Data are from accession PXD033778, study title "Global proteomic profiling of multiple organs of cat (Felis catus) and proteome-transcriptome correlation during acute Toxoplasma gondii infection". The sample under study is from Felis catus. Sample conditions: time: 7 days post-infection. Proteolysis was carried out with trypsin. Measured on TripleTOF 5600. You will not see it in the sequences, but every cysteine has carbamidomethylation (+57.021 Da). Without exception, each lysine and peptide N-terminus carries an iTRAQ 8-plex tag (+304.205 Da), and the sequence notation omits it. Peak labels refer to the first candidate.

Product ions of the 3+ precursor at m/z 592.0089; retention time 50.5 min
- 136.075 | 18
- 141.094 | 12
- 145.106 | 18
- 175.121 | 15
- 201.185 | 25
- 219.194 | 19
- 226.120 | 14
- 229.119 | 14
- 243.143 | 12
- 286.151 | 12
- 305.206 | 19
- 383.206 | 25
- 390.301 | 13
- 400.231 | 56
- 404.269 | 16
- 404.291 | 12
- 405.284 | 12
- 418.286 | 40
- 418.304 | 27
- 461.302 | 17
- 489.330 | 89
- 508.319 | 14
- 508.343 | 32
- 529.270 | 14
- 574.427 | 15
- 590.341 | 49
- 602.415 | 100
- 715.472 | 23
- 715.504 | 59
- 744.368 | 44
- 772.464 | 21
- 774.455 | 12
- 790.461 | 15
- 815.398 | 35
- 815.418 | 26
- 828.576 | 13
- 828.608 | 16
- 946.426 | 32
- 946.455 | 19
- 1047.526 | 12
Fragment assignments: y1 +R at 175.121; y3 +PQ at 400.231; y4 +E at 529.270; y6 +SQ at 744.368; y7 +A at 815.398; y8 +M at 946.455; b1 +I at 418.304; b2 +A at 489.330; b3 +L at 602.415; b4 +L at 715.504; b5 +L at 828.576; y2-NH3 at 286.151; y3-NH3 at 383.206; a1 at 390.301; a3 at 574.427; int. PQ at 226.120
Likeliest peptide: IALLLMASQEPQR
Match confidence: 99%
Could also be: none found
Molecular formula: C71[13C]7H136N21[15N]O22S | Calculated mass: 1773.0125 Da | Protein match: von Willebrand factor (VWF, A0ABI7ZWC1) | Residues: 1451-1463 | Organism: Felis catus | Order taken from the database: S8-Q9, P11-Q12